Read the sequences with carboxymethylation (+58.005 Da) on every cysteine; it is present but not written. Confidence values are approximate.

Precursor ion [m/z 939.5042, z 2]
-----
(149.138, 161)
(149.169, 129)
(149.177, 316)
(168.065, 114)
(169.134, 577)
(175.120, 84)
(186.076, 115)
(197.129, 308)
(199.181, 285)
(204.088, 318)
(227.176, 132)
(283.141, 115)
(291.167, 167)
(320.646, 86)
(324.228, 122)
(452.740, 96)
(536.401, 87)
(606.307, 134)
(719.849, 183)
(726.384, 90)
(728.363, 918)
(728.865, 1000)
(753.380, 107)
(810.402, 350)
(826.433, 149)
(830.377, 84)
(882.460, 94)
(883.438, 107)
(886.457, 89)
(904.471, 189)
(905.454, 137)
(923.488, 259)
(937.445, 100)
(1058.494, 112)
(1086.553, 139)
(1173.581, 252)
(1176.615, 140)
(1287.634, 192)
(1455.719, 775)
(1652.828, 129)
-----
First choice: LIPVPANSYLGFSIDSGK
Estimated probability: 99%
Modified residues: none | Elemental formula: C87H136N20O26 | Mass error: +0.2 ppm | Intensity explained: 67% | Backbone bonds with an ion: 11 of 17 | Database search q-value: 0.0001 | Measured neutral mass: 1876.994 Da | Residues the ladder does not order: P5-A6, S13-D15, S16-K18
Peak identities: 291.167 [y3]; 606.307 [y6]; 753.380 [y7]; 810.402 [y8]; 923.488 [y9]; 1086.553 [y10]; 1173.581 [y11]; 1287.634 [y12]; 1455.719 [y14]; 728.363 [y14^2+]; 227.176 [b2]; 324.228 [b3]; 719.849 [y14-17^2+]; 199.181 [a2]; 169.134 [int. PV-28]; 197.129 [int. PV]; 283.141 [int. PAN]; 728.865 [y14^2+ iso1]

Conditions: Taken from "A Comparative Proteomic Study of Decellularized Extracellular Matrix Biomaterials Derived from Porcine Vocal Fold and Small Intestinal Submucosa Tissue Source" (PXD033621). Biological source: Sus scrofa. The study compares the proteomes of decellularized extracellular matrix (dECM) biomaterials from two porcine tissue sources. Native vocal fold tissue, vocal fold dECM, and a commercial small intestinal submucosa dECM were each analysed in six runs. The sample: material: vocal fold; treatment: decellularized. The proteins were cleaved with trypsin. Data were collected on Orbitrap Fusion.